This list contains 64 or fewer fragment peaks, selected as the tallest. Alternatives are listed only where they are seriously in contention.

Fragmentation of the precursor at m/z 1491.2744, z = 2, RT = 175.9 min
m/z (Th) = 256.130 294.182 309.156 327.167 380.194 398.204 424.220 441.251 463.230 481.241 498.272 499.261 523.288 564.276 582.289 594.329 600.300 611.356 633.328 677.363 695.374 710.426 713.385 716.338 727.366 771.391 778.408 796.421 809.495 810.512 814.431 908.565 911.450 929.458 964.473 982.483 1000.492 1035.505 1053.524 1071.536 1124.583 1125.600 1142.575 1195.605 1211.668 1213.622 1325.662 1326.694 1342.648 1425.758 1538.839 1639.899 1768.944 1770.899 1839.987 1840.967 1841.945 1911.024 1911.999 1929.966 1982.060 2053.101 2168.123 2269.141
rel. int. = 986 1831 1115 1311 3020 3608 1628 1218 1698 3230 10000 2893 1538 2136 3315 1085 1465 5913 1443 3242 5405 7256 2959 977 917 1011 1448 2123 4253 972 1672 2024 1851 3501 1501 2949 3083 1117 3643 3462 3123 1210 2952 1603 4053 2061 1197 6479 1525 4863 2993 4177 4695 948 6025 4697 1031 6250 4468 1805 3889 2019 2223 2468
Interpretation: TGPAATTLTDAAAAETLVDSSEVVVIGFFK
Assignment confidence: confident, 99%
Intensity explained: 79%
Cleavages seen: 23 of 29
Protein: Protein disulfide-isomerase (P4HB, P09102)
Stretches of unproven order: T1-P3, S20-E22, F29-K30
Explained peaks:
256.13  b3
294.18  y2
309.16  b4-H2O
327.17  b4
380.19  b5-H2O
398.20  b5
424.22  y3-NH3
441.25  y3
481.24  b6-H2O
498.27  y4
582.29  b7-H2O
594.33  y5-NH3
600.30  b7
611.36  y5
695.37  b8-H2O
710.43  y6
713.39  b8
796.42  b9-H2O
809.50  y7
814.43  b9
908.57  y8
911.45  b10-H2O
929.46  b10
982.48  b11-H2O
1000.49  b11
1053.52  b12-H2O
1071.54  b12
1142.58  b13
1195.61  b14-H2O
1211.67  y11
1213.62  b14
1326.69  y12
1342.65  b15
1425.76  y13
1538.84  y14
1639.90  y15
1768.94  y16
1770.90  b19
1839.99  y17
1911.02  y18
1982.06  y19
2053.10  y20
2168.12  y21
2269.14  y22

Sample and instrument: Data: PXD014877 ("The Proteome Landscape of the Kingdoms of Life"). The enzyme used for digestion was trypsin. MS/MS on Q Exactive, fragmentation by HCD.